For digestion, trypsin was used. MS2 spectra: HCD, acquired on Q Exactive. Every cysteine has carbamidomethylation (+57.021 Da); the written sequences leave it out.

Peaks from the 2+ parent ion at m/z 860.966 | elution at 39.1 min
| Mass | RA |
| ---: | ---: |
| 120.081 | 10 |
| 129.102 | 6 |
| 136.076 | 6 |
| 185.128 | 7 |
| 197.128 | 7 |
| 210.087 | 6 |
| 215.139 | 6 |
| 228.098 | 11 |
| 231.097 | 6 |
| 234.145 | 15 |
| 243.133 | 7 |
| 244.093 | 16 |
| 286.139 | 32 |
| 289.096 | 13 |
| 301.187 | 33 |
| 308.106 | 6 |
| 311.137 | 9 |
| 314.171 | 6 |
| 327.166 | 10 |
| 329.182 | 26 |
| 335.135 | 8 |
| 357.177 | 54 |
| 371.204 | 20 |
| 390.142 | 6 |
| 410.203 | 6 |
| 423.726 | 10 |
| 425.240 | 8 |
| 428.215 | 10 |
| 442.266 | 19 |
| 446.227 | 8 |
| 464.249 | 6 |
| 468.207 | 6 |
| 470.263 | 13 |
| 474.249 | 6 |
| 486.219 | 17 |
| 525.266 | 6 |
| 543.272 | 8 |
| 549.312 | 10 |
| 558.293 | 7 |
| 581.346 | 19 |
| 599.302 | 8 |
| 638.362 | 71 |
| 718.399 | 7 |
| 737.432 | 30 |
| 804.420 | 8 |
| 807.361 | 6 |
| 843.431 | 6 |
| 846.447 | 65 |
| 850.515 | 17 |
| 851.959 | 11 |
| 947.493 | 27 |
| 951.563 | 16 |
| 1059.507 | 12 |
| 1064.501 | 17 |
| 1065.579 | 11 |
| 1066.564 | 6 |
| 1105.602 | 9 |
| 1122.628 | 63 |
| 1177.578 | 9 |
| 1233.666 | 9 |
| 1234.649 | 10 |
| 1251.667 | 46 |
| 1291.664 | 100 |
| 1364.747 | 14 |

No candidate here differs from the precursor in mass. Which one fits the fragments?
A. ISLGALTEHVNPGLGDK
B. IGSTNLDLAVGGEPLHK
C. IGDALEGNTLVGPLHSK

C, i.e. IGDALEGNTLVGPLHSK. A count of matched b and y ions gives 2 for A, 1 for B and 16 for C.

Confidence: firm, 99%
Fragment assignments:
- 234.15: y2
- 371.20: y3
- 581.35: y5
- 638.36: y6
- 737.43: y7
- 850.52: y8
- 951.56: y9
- 1122.63: y11
- 1251.67: y12
- 1364.75: y13
- 718.40: y14++
- 804.42: y16++
- 286.14: b3
- 357.18: b4
- 470.26: b5
- 599.30: b6
- 129.10: y1-H2O
- 1105.60: y11-NH3
- 1233.67: y12-H2O
- 1234.65: y12-NH3
- 329.18: a4
- 442.27: a5
- 851.96: p-H2O++
- 185.13: internal-AL
- 197.13: internal-TL-H2O
- 215.14: internal-TL
- 243.13: internal-LE
- 244.09: internal-GDA
- 314.17: internal-ALE